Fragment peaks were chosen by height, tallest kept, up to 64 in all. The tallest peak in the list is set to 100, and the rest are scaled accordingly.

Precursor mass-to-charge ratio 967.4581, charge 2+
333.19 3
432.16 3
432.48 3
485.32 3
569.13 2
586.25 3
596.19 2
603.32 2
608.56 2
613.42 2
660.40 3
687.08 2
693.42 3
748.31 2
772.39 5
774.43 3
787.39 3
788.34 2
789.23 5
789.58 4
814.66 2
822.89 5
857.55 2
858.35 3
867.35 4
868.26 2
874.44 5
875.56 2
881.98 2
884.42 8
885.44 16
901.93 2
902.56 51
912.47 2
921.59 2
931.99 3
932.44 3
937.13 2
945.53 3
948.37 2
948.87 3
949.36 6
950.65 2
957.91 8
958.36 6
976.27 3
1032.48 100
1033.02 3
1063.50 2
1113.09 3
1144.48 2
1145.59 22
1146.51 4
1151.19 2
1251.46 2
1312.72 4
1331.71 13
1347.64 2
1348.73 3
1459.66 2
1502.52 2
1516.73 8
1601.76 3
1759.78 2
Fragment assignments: y3 +ASR at 333.19 | y4 +V at 432.16 | y6 +EV at 660.40 | y9 +PC[Carbamidomethyl]D at 1032.48 | y10 +L at 1145.59 | y11 +W at 1331.71 | y12 +Q at 1459.66 | y13 +G at 1516.73 | y14++ +Q at 822.89 | y16++ +FA at 931.99 | b6 at 603.32 | b7 +W at 789.23 | b8 +L at 902.56 | b13 at 1502.52 | b14 +V at 1601.76 | b16 +AS at 1759.78 | b6-NH3 at 586.25 | b7-NH3 at 772.39 | b8-H2O at 884.42 | b8-NH3 at 885.44 | a8 at 874.44 | y10 M+1 at 1146.51
First choice: AFAQGQWLPC[Carbamidomethyl]DEVVASR (confidence 99%)
Modifications: carbamidomethylation on C10
Elemental formula: C85H128N24O26S
Calculated mass: 1932.9152 Da
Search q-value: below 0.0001
Species: Prymnesium parvum
Observed mass: 1932.902 Da
Stretches of unproven order: F2-A3, P9-D11, E12-V13, A15-S16

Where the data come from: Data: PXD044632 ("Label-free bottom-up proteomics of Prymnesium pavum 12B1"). Sample from Prymnesium parvum. Conditions of this sample: strain: 12B1; material: lyophilized cell pellet; extract: tryptic peptides (urea/SDS lysate). The peptides result from digestion with trypsin. Run on Orbitrap Fusion, fragmented with CID. Expect fragment mass errors of up to 0.5 m/z.